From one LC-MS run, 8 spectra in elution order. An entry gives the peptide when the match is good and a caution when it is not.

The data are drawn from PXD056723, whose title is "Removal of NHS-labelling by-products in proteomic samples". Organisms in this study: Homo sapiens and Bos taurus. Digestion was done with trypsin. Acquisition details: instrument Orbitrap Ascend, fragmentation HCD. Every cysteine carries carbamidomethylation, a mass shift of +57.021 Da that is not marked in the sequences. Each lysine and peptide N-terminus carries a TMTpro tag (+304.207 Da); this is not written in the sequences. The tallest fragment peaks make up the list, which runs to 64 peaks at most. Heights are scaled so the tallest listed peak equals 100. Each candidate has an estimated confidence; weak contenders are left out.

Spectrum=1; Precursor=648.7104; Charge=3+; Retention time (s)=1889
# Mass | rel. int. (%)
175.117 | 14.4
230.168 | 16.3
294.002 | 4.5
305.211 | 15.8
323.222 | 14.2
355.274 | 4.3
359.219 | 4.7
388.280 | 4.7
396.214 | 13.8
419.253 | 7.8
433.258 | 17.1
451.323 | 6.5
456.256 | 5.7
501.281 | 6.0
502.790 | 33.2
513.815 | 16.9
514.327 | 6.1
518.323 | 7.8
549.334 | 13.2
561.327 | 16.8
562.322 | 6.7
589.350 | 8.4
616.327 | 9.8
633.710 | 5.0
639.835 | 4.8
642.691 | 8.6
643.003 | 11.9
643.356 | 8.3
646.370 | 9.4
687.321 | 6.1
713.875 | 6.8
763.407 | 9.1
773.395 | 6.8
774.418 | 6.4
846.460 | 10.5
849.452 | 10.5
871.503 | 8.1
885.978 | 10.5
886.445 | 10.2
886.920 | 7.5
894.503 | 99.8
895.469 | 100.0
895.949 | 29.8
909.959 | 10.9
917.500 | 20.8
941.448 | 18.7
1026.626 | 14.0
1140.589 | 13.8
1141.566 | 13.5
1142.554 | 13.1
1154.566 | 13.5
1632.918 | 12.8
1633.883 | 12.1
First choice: NVAGAEAPPPQKR selected as M+1
Assignment confidence: moderate, 80%
Ion assignments: {"y1": 175.117, "intact tag": 305.211, "b1": 419.253, "y6++": 513.815, "b2": 518.323, "y7++": 549.334, "b3": 589.350, "prec-NH3+++": 642.691, "b4": 646.370, "b6": 846.460, "b7": 917.500, "y6": 1026.626}

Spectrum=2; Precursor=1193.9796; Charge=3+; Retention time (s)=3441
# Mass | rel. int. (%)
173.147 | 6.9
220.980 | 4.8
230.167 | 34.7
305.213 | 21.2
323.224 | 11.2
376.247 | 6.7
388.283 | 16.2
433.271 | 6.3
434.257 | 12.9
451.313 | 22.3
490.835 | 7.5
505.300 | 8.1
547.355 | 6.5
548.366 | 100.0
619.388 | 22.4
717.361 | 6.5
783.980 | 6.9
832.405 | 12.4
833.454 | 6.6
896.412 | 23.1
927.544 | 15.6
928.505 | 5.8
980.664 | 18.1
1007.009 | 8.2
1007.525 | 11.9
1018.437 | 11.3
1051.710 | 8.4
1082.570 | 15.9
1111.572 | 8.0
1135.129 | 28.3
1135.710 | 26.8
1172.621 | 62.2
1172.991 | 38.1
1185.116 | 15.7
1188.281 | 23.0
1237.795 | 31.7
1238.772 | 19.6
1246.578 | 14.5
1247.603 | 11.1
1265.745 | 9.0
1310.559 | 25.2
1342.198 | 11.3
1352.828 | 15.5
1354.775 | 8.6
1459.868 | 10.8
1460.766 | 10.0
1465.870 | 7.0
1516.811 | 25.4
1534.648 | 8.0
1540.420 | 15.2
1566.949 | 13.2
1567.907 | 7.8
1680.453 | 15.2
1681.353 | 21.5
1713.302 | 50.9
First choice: EAM(ox)EDGEIDGNKVTLDWAKPK selected as M+1
Assignment confidence: very high, 98%
Ion assignments: {"intact tag": 305.213, "b1": 434.257, "y1": 451.313, "y3++": 490.835, "b2": 505.300, "y2": 548.366, "y5++": 619.388, "y8++": 783.980, "b5-CH4SO": 832.405, "b5": 896.412, "y3": 980.664, "b13++": 1007.009, "y4": 1051.710, "y5": 1237.795, "b9-CH4SO": 1246.578, "b9": 1310.559, "y6": 1352.828, "y8": 1566.949}

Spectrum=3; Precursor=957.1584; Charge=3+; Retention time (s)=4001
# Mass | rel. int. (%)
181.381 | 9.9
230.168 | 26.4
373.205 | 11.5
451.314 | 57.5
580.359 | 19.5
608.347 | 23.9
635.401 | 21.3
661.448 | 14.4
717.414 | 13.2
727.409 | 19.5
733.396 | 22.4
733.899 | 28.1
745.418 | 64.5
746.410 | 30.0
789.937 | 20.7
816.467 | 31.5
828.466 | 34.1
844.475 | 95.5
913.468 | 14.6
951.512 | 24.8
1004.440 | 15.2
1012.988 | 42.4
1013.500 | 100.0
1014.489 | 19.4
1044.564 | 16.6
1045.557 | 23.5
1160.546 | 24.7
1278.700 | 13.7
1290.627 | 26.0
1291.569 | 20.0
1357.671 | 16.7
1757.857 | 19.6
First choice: TTTHVPPELGQIMDSETFEK selected as M+1
Assignment confidence: moderate, 75%
Alternative assignments: TTTHVPPELGQ(deam)IMDSETFEK (very low, 10%)
A deamidated peptide is hard to tell from a heavier isotope of the unmodified one.
Ion assignments (top candidate): {"b4++": 373.205, "y1": 451.314, "y2": 580.359, "b3": 608.347, "a4": 717.414, "b4-H2O": 727.409, "b11++": 733.396, "b11++ M+1": 733.899, "b4": 745.418, "b12++": 789.937, "y4": 828.466, "b5": 844.475, "y15++": 1012.988, "y6": 1044.564, "y8": 1290.627}

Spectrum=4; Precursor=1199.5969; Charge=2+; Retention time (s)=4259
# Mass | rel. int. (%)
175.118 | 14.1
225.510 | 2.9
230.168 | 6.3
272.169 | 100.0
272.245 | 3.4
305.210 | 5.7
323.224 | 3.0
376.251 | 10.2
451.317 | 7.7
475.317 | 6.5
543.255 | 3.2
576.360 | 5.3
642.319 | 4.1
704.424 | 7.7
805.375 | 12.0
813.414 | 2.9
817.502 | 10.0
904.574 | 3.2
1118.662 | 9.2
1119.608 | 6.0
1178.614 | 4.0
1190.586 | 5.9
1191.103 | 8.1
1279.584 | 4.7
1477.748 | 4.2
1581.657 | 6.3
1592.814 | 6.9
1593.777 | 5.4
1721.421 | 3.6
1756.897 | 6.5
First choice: AVTQISVDLMDDYPASDPR selected as M+1
Assignment confidence: very high, 99%
Ion assignments: {"y1": 175.118, "y2": 272.169, "intact tag": 305.210, "b1": 376.251, "b2": 475.317, "b3": 576.360, "y6": 642.319, "b4": 704.424, "y7": 805.375, "b5": 817.502, "prec-NH3++": 1190.586, "y11": 1279.584, "b12": 1592.814}

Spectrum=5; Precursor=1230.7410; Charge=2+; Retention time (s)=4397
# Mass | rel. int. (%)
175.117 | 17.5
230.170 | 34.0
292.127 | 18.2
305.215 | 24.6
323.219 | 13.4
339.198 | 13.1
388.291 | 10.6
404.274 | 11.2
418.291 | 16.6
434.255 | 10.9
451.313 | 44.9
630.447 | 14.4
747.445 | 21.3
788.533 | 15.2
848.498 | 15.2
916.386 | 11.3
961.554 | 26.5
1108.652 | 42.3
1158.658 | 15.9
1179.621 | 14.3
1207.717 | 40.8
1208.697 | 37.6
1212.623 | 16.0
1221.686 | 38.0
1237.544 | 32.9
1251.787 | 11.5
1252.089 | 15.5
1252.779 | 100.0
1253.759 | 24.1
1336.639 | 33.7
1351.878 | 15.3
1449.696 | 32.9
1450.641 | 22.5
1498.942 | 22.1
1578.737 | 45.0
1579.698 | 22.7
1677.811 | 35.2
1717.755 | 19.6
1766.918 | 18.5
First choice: LTLDTIFVPNTGKK selected as M+1
Assignment confidence: very high, 98%
Ion assignments: {"intact tag": 305.215, "b1": 418.291, "y1": 451.313, "b4": 747.445, "b5": 848.498, "b7": 1108.652, "b8": 1207.717, "y6": 1252.779, "y7": 1351.878, "y8": 1498.942}

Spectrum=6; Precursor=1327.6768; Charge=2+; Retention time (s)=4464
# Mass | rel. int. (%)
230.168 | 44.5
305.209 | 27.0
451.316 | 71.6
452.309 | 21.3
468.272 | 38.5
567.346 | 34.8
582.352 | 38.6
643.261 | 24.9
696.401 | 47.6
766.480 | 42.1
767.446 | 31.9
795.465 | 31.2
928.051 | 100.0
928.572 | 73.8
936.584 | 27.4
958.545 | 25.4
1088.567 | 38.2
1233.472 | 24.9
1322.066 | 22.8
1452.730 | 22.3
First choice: YVEVYEINNEDVDALMK selected as M+2
Assignment confidence: very high, 98%
Ion assignments: {"y1": 451.316, "b1": 468.272, "b2": 567.346, "y2": 582.352, "b3": 696.401, "y4": 766.480, "b4": 795.465, "y10": 1452.730}

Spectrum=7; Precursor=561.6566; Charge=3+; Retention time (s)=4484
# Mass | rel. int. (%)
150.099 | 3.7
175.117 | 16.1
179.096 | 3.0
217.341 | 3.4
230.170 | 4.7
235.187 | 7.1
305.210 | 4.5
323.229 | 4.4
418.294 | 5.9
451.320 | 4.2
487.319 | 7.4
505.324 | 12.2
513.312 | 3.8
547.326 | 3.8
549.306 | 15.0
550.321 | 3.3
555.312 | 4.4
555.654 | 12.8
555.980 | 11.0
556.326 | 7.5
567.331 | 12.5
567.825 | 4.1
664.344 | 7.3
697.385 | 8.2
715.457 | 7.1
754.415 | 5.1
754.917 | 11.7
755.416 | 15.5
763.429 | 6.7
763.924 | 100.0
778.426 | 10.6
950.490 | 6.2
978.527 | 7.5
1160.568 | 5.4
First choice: LSPIFRDFLNR selected as M+1
Assignment confidence: very high, 99%
Ion assignments: {"y1": 175.117, "intact tag": 305.210, "b1": 418.294, "b2-H2O": 487.319, "b2": 505.324, "y4": 549.306, "prec-H2O+++": 555.312, "prec-NH3+++": 555.654, "b7++": 567.331, "y5": 664.344, "b4": 715.457, "b10++": 754.415, "b10++ M+1": 754.917, "b10++ M+2": 755.416, "y7-NH3": 950.490}

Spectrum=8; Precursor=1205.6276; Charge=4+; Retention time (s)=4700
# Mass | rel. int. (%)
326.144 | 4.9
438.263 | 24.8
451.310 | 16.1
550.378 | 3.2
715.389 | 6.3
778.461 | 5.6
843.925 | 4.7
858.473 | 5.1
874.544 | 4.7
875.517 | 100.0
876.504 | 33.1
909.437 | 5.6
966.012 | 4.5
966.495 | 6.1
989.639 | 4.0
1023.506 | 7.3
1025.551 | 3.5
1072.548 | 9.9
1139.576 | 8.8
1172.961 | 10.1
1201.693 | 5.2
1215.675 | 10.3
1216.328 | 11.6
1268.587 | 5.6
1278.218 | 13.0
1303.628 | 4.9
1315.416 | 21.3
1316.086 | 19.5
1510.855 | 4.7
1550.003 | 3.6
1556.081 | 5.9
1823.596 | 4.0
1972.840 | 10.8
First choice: MSMKEVDEQMLNVQNKNSSYFVEWIPNNVK selected as M+1
Assignment confidence: low, 45%
Alternative assignments: MSMKEVDEQMLN(deam)VQNKNSSYFVEWIPNNVK (very low, 15%); MSMKEVDEQMLNVQNKN(deam)SSYFVEWIPNNVK (very low, 10%); MSMKEVDEQMLNVQN(deam)KNSSYFVEWIPNNVK (very low, 10%)
A deamidated peptide is hard to tell from a heavier isotope of the unmodified one.
Ion assignments (top candidate): {"internal-PNN": 326.144, "y5++": 438.263, "y1": 451.310, "y2": 550.378, "b7++": 715.389, "y4": 778.461, "b9++": 843.925, "y5": 875.517, "b10++": 909.437, "b11++": 966.012, "b13++": 1072.548, "b21+++": 1139.576, "b5": 1215.675}